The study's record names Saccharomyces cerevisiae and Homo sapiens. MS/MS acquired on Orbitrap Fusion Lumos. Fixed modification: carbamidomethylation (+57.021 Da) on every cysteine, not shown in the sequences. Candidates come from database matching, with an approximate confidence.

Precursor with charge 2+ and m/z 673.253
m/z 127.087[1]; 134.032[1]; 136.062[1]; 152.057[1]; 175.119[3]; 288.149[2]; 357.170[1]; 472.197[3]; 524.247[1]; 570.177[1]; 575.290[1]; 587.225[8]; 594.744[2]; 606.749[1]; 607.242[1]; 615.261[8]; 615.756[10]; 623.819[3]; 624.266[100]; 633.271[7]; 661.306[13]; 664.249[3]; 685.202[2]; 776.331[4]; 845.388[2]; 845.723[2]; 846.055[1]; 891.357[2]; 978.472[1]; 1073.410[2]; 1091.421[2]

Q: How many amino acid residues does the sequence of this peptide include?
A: Number of residues: 10.

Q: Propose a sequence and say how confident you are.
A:
#1 RMS[Phospho]DDHGYER 0.99

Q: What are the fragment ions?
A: [(175.119, "y1"), (288.149, "b2"), (357.170, "b3-H3PO4"), (472.197, "b4-H3PO4"), (524.247, "y4"), (570.177, "b4"), (587.225, "b5-H3PO4"), (624.266, "precursor-H3PO4++"), (661.306, "y5"), (664.249, "precursor-H2O++"), (685.202, "b5"), (776.331, "y6"), (891.357, "y7"), (1073.410, "b9-H3PO4"), (1091.421, "y9-H3PO4")]

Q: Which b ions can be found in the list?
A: b2, b4 and b5.

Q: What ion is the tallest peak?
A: The ion observed at m/z 624.266 is precursor-H3PO4++. It represents the whole peptide after loss of phosphoric acid.

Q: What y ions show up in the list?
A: y1, y4, y5, y6 and y7.

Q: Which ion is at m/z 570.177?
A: The peak at m/z 570.177 is assigned to b4, which represents the first 4 residues (RMSD), charge 1+.